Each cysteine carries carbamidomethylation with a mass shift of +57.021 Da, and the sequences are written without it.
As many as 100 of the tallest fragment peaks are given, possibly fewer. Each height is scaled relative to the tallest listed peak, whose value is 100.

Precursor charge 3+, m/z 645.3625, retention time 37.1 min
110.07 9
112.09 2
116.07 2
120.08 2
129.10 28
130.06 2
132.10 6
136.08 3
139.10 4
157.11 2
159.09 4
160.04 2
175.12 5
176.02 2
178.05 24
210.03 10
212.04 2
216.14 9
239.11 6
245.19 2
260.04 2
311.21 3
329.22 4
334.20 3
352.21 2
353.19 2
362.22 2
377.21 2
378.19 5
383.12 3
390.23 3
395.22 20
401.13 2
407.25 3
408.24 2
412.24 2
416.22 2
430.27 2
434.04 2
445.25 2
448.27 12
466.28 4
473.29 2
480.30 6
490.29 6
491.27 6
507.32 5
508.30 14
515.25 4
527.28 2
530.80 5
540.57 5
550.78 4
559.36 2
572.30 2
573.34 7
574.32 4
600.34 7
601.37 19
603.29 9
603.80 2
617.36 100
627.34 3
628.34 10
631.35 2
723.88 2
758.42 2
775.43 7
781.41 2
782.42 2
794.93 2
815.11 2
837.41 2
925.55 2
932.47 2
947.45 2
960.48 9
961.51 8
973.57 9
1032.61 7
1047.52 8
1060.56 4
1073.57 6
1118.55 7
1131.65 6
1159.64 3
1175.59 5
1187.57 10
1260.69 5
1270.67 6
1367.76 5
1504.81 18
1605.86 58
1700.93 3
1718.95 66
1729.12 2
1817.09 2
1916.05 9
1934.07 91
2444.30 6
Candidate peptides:
- SKITHRIHWESASLLR - 99%
Modifications: none; Molecular formula: C86H140N28O23; Calculated monoisotopic mass: 1933.0646 Da; Intensity explained: 44%; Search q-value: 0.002; Protein's organism: Homo sapiens; Observed mass: 1933.066 Da; Residues the ladder does not order: S1-K2, R6-H8, E10-S11, S13-L15
Identified fragments:
110.07 → imm. H
112.09 → imm. R-NH3
157.11 → y1-H2O
159.09 → imm. W
175.12 → y1
216.14 → b2
311.21 → b3-H2O
329.22 → b3
377.21 → internal-THR-H2O
395.22 → internal-THR
407.25 → internal-HRI
430.27 → b4
508.30 → internal-ITHR
559.36 → y5
723.88 → b12²⁺
775.43 → y7
794.93 → y13-NH3²⁺
961.51 → y8
973.57 → b8
1159.64 → b9
1270.67 → b10-H2O
1367.76 → y11
1504.81 → y12
1605.86 → y13
1700.93 → y14-H2O
1718.95 → y14
1934.07 → prec

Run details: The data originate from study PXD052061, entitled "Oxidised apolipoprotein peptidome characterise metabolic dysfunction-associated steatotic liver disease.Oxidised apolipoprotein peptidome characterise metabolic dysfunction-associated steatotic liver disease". The specimen is from Homo sapiens. The sample: material: serum. Digestion protocol: none (no protease). Spectra were acquired on Q Exactive.